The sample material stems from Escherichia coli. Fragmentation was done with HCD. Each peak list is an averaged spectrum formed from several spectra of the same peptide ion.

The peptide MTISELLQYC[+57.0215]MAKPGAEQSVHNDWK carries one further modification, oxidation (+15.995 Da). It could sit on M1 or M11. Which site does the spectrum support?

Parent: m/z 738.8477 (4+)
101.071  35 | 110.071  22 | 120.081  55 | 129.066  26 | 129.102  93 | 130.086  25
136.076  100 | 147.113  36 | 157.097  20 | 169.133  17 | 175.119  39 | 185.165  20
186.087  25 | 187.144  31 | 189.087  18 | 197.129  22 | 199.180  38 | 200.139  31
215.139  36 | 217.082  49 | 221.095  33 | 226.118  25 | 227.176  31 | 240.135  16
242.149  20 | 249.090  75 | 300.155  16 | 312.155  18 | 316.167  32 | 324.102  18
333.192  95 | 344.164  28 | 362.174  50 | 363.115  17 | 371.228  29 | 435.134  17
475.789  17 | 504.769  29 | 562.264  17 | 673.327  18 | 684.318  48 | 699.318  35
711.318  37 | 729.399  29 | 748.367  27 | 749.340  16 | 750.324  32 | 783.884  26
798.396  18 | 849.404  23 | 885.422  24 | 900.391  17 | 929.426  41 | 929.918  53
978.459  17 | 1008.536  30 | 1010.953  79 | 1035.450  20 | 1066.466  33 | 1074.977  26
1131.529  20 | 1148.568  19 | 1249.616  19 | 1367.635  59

The modified residue is M1: M[+15.9949]TISELLQYC[+57.0215]MAKPGAEQSVHNDWK. It is M1, and not M11, that fits b2 at 249.090, b3 at 362.174 and y17++ at 1010.953.

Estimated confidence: 99%
Peak annotations: 101.071 -> imm. Q; 110.071 -> imm. H; 129.066 -> internal GA; 129.102 -> y1-H2O; 130.086 -> y1-NH3; 136.076 -> imm. Y; 147.113 -> y1; 187.144 -> internal TI-CO; 189.087 -> internal SE-CO; 197.129 -> internal TI-H2O; 199.180 -> internal LL-CO; 200.139 -> internal AK; 215.139 -> internal TI; 217.082 -> internal SE; 221.095 -> a2; 226.118 -> internal PGA; 227.176 -> internal LL; 242.149 -> internal LQ; 249.090 -> b2; 316.167 -> y2-NH3; 324.102 -> internal YC[+57.0215]; 333.192 -> y2; 344.164 -> b3-H2O; 362.174 -> b3; 363.115 -> internal C[+57.0215]MA; 562.264 -> y4; 673.327 -> b6-H2O; 684.318 -> y12++; 699.318 -> y5; 748.367 -> y13++; 783.884 -> y14++; 798.396 -> y6; 849.404 -> y15++; 885.422 -> y7; 929.426 -> y16++; 929.918 -> y16++ M+1; 1010.953 -> y17++; 1066.466 -> y18-NH3++; 1074.977 -> y18++; 1131.529 -> y19++; 1367.635 -> y12